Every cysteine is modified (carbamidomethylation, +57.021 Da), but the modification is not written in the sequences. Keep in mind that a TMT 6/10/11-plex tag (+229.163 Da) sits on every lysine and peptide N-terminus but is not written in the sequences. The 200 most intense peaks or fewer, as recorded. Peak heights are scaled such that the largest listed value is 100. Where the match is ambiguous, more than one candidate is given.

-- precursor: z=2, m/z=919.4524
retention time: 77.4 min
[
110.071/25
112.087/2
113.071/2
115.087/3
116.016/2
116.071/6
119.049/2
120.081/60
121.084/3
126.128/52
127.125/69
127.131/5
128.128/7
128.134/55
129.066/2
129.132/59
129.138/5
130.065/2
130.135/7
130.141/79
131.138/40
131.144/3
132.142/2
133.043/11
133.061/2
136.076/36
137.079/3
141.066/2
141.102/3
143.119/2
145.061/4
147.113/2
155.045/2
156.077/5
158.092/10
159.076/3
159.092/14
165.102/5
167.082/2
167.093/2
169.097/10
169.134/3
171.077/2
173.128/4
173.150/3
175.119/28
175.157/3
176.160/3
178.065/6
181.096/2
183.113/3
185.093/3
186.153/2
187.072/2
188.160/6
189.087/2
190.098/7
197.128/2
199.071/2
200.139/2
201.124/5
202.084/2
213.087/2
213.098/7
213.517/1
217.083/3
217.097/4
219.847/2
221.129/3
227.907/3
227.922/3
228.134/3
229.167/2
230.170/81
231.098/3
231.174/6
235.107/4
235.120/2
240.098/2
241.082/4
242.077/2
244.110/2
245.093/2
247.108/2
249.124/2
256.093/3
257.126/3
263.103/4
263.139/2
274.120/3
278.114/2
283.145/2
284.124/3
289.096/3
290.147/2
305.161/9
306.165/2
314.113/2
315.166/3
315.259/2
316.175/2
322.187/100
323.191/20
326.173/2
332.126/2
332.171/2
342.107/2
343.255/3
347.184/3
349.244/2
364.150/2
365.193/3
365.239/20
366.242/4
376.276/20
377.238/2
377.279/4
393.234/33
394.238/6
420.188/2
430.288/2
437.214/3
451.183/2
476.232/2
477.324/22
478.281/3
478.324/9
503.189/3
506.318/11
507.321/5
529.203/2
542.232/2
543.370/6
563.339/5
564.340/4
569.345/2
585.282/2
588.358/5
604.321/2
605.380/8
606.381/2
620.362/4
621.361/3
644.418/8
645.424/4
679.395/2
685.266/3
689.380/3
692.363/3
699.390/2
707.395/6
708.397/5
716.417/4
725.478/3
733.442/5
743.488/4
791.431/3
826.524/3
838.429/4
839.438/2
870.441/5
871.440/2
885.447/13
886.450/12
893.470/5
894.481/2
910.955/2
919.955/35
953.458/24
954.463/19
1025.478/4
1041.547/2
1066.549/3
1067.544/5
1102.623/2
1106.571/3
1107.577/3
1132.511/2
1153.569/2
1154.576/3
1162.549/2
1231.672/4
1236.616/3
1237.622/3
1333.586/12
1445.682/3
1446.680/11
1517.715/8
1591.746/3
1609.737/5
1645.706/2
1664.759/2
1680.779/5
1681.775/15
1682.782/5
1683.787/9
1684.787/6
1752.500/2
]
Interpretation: YLGGSMDLSTFDFR
Match confidence: very strong, 99%
Modifications: only the fixed ones
Error: -0.9 ppm
Bonds covered: 12 of 13
Species: Homo sapiens
Fragment matches:
  112.087 immonium R-NH3
  120.081 immonium F
  121.084 immonium F isotope
  126.128 reporter
  127.125 reporter
  127.131 reporter
  128.128 reporter
  128.134 reporter
  129.132 reporter
  129.138 reporter
  130.135 reporter
  130.141 reporter
  131.138 reporter
  131.144 reporter
  132.142 reporter isotope
  136.076 immonium Y
  137.079 immonium Y isotope
  145.061 int(GS)
  158.092 y1-NH3
  171.077 int(ST-H2O)
  173.128 int(LS-CO)
  175.119 y1
  183.113 int(LS-H2O)
  189.087 int(ST)
  201.124 int(LS)
  202.084 int(GGS)
  221.129 int(TF-CO)
  228.134 int(LGG)
  230.170 cleaved tag
  231.174 cleaved tag isotope
  235.107 int(FD-CO)
  249.124 int(TF)
  263.103 int(FD)
  305.161 y2-NH3
  306.165 y2-NH3 isotope
  315.166 int(LGGS)
  322.187 y2
  323.191 y2 isotope
  364.150 int(TFD)
  365.239 a1
  366.242 a1 isotope
  393.234 b1
  394.238 b1 isotope
  420.188 y3-NH3
  437.214 y3
  451.183 int(STFD)
  506.318 b2
  507.321 b2 isotope
  563.339 b3
  564.340 b3 isotope
  620.362 b4
  621.361 b4 isotope
  679.395 a5
  689.380 b5-H2O
  707.395 b5
  708.397 b5 isotope
  838.429 b6
  839.438 b6 isotope
  885.447 y7
  886.450 y7 isotope
  953.458 b7
  954.463 b7 isotope
  1066.549 b8
  1153.569 b9
  1236.616 b10-H2O
  1237.622 b10-H2O isotope
  1445.682 y13

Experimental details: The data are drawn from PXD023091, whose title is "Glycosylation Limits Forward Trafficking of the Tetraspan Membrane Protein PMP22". The sample derives from Homo sapiens. Sample conditions: strain: HEK293; material: cell lysate; treatment: anti-myc co-immunoprecipitation (PMP22 bait); extract: anti-myc immunoprecipitate; method: TMT 6-plex, MudPIT LC-MS/MS. Digest: trypsin. The fragmentation method was HCD.